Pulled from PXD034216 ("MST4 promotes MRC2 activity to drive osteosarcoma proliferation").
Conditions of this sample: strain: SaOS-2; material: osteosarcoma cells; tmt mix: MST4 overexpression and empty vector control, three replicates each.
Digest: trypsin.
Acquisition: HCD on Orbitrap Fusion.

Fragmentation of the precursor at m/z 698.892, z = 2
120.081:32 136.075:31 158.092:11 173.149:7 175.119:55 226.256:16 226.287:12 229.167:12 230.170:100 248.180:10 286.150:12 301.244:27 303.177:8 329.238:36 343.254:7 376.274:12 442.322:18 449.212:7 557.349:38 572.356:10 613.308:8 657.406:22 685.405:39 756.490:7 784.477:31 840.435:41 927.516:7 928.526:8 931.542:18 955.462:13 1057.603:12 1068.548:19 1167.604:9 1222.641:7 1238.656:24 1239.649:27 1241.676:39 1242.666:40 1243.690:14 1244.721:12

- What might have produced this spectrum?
  (+229.16)-VLDQVFYQR
P(correct): 99%

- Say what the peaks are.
  120.08 imm(F), 136.08 imm(Y), 158.09 y1-NH3, 175.12 y1, 230.17 intact tag, 286.15 y2-NH3, 301.24 a1, 303.18 y2, 329.24 b1, 442.32 b2, 449.21 y3-NH3, 557.35 b3, 613.31 y4, 685.41 b4, 784.48 b5, 840.44 y6, 931.54 b6, 955.46 y7, 1068.55 y8

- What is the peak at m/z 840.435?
  Ion: y6. m/z: 840.435. Corresponds to the last 6 residues (QVFYQR), charge 1+.

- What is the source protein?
  Rho guanine nucleotide exchange factor 12 (ARHGEF12, Q9NZN5), residues 808 to 816.

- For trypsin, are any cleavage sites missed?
  None.